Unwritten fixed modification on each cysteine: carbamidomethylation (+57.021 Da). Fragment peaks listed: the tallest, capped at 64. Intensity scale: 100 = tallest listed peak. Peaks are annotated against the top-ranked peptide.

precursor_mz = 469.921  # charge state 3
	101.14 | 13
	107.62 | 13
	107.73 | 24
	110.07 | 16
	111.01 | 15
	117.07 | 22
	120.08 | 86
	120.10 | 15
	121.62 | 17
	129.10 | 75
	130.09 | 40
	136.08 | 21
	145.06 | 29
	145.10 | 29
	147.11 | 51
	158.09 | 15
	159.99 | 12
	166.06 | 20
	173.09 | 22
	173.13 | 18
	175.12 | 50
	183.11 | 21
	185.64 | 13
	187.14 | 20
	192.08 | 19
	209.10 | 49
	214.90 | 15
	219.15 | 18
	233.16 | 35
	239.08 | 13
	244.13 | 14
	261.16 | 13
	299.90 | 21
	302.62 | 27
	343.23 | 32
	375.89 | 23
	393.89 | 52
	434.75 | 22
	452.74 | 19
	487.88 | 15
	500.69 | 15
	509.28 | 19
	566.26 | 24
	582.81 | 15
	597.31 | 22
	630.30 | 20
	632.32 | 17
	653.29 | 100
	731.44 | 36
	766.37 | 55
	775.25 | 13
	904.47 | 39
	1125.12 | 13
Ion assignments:
147.11  y1+ +K
632.32  y5+
904.47  y8+ +GSK
452.74  y8++
509.28  y9++ +L
582.81  y10++ +F
145.06  b2+ +SG
244.13  b3+ +V
129.10  y1-H2O+
130.09  y1-NH3+
117.07  a2+
120.08  immonium F
Top hit: SGVFLGSKDEIQK
Confidence: 0.99
PTMs: none; Share of listed intensity explained: 30%; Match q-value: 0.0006; Protein match: Fructose-1,6-bisphosphatase (ASPBRDRAFT_126596, A0A1L9UH61); Residues: 333-345; Measured neutral mass: 1406.741 Da; Residues the ladder does not order: S1-G2, G6-K8, D9-Q12

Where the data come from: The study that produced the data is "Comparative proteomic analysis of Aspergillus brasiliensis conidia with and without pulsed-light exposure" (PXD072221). Biological source: Aspergillus brasiliensis CBS 101740. The sample was digested using trypsin. MS instrument: Q Exactive HF.